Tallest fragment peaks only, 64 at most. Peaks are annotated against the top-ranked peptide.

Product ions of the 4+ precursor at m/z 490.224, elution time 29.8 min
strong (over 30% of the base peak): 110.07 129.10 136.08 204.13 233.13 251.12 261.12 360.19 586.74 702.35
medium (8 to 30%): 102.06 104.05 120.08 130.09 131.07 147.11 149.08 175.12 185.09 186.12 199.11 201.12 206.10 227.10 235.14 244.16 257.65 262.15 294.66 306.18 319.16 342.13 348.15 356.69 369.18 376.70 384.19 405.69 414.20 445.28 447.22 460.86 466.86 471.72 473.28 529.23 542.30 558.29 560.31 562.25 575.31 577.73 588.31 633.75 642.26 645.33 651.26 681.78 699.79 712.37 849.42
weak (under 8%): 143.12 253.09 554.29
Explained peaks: {"102.06": "immonium E", "110.07": "immonium H", "129.10": "y_1-H2O", "130.09": "y_1-NH3", "136.08": "immonium Y", "147.11": "y_1", "185.09": "int(SP)", "186.12": "y_2-H2O", "199.11": "int(PE-CO)", "201.12": "int(LS)", "204.13": "y_2", "227.10": "int(PE)", "233.13": "a_2", "253.09": "int(DH)", "261.12": "b_2", "319.16": "y_3", "342.13": "int(PED)", "356.69": "y_6++", "360.19": "b_3", "405.69": "y_7-NH3++", "414.20": "y_7++", "445.28": "a_4", "466.86": "y_12+++", "471.72": "y_8++", "473.28": "b_4", "529.23": "y_9++", "542.30": "b_5-H2O", "558.29": "y_5-NH3", "560.31": "b_5", "575.31": "y_5", "577.73": "y_10-H2O++", "586.74": "y_10++", "642.26": "y_11-H2O++", "651.26": "y_11++", "699.79": "y_12++", "712.37": "y_6"}
Peptide call: PYVLSPEDDDDHQKDGK (confidence 99%)
Mods: none
Chemical formula: C83H124N22O33
Calculated mass: 1956.8701 Da
Share of listed intensity explained: 68%
Bonds covered: 14 of 16
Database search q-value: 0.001
Source protein: Zinc finger protein 384 (ZNF384, Q8TF68)
Location: 210-226

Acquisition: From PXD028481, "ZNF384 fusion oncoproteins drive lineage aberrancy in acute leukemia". Organism(s): Homo sapiens. The sample: extract: RIME chromatin immunoprecipitation. The proteins underwent trypsin digestion. Acquired on Q Exactive with HCD.